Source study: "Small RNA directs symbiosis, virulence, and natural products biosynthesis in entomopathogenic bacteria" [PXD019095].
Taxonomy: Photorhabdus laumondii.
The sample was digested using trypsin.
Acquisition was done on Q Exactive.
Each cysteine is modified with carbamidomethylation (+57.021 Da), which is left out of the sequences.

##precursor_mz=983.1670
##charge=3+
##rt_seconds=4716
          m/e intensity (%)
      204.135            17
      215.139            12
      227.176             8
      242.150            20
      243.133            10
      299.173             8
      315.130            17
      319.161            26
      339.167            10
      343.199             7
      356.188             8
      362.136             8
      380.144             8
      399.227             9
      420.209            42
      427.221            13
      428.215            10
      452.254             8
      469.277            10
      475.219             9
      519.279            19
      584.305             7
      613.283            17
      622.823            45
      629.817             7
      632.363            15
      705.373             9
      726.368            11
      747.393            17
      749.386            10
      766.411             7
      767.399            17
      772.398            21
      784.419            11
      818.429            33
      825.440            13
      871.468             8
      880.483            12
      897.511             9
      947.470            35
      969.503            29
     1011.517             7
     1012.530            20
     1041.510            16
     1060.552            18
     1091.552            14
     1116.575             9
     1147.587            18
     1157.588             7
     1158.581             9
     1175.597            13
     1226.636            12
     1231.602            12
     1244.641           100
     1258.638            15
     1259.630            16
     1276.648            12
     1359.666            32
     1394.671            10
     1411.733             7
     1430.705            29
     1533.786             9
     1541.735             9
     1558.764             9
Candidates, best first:
1. ANLGLDSLLDYTLQADPSLEADLVTDGK [0.99]
PTMs: none | Elemental formula: C128H207N31O48 | Monoisotopic mass: 2946.4710 Da | Precursor mass error: +2.8 ppm | Explained intensity: 81% | Bond coverage: 22 of 27 | Organism: Photorhabdus laumondii
Peak assignments: y2 (204.14), y3 (319.16), y4 (420.21), y5 (519.28), y6 (632.36), y7 (747.39), y8 (818.43), y9 (947.47), y10 (1060.55), y11 (1147.59), y12 (1244.64), y12^2 (622.82), y13 (1359.67), y14 (1430.71), y15 (1558.76), b3 (299.17), b5 (469.28), b6 (584.31), b8 (784.42), b9 (897.51), b10 (1012.53), b11 (1175.60), b12 (1276.65), y12-H2O (1226.64), y15-NH3 (1541.74), y23-NH3^2 (1231.60), b4-NH3 (339.17), b5-NH3 (452.25), b8-H2O (766.41), b8-NH3 (767.40), b9-NH3 (880.48), b11-H2O (1157.59), b11-NH3 (1158.58), b12-H2O (1258.64), b12-NH3 (1259.63), internal TL (215.14), internal LL (227.18), internal LQ (242.15), internal LE (243.13), internal QAD (315.13), internal TLQ (343.20), internal DYT-H2O (362.14), internal DYT (380.14), internal LGLD (399.23), internal PSLE (427.22), internal LQAD (428.22), internal PSLEAD (613.28)